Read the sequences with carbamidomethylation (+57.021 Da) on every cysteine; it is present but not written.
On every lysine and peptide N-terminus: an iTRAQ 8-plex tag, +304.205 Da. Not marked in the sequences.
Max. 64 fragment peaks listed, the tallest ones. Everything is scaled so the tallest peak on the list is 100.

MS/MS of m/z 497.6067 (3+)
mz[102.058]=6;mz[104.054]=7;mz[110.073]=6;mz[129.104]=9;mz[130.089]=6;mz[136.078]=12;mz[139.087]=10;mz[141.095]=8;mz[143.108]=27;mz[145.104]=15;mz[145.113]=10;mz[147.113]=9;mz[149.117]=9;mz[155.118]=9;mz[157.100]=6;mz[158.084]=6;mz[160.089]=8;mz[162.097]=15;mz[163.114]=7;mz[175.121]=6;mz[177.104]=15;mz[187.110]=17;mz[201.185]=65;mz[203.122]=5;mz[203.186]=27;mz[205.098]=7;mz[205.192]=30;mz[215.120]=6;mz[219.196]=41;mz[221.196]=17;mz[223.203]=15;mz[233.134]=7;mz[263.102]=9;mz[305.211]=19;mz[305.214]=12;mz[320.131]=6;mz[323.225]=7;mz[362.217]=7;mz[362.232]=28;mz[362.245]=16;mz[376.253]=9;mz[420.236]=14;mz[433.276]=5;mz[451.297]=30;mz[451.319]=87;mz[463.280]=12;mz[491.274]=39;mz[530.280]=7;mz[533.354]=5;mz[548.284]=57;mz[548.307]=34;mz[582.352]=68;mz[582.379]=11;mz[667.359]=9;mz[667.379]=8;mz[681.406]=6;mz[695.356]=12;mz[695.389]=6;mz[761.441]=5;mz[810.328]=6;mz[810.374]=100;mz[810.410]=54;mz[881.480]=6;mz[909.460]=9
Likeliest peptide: GEGFDVMK 99%
Share of listed intensity explained: 37% | Source protein: OBG-type G domain-containing protein (DRG2, A0ABI8A7S1) | Location: 52-59 | Neutral mass: 1489.798 Da | Order taken from the database: none
Peak identities:
mz[102.058]=6 unassigned;mz[104.054]=7 immonium M;mz[110.073]=6 unassigned;mz[129.104]=9 unassigned;mz[130.089]=6 unassigned;mz[136.078]=12 unassigned;mz[139.087]=10 unassigned;mz[141.095]=8 unassigned;mz[143.108]=27 unassigned;mz[145.104]=15 unassigned;mz[145.113]=10 unassigned;mz[147.113]=9 unassigned;mz[149.117]=9 unassigned;mz[155.118]=9 unassigned;mz[157.100]=6 unassigned;mz[158.084]=6 unassigned;mz[160.089]=8 unassigned;mz[162.097]=15 unassigned;mz[163.114]=7 unassigned;mz[175.121]=6 unassigned;mz[177.104]=15 unassigned;mz[187.110]=17 unassigned;mz[201.185]=65 unassigned;mz[203.122]=5 unassigned;mz[203.186]=27 unassigned;mz[205.098]=7 unassigned;mz[205.192]=30 unassigned;mz[215.120]=6 unassigned;mz[219.196]=41 unassigned;mz[221.196]=17 unassigned;mz[223.203]=15 unassigned;mz[233.134]=7 unassigned;mz[263.102]=9 unassigned;mz[305.211]=19 tag ion;mz[305.214]=12 unassigned;mz[320.131]=6 unassigned;mz[323.225]=7 unassigned;mz[362.217]=7 unassigned;mz[362.232]=28 b1;mz[362.245]=16 unassigned;mz[376.253]=9 unassigned;mz[420.236]=14 unassigned;mz[433.276]=5 unassigned;mz[451.297]=30 unassigned;mz[451.319]=87 y1;mz[463.280]=12 a2;mz[491.274]=39 b2;mz[530.280]=7 b3-18;mz[533.354]=5 unassigned;mz[548.284]=57 unassigned;mz[548.307]=34 b3;mz[582.352]=68 y2;mz[582.379]=11 unassigned;mz[667.359]=9 unassigned;mz[667.379]=8 unassigned;mz[681.406]=6 unassigned;mz[695.356]=12 b4;mz[695.389]=6 unassigned;mz[761.441]=5 unassigned;mz[810.328]=6 unassigned;mz[810.374]=100 b5;mz[810.410]=54 unassigned;mz[881.480]=6 unassigned;mz[909.460]=9 b6

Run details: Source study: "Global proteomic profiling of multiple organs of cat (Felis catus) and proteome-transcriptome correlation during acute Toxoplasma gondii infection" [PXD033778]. Taxon: Felis catus. The sample: time: 7 days post-infection. Peptides were generated by digestion with trypsin. Recorded on TripleTOF 5600.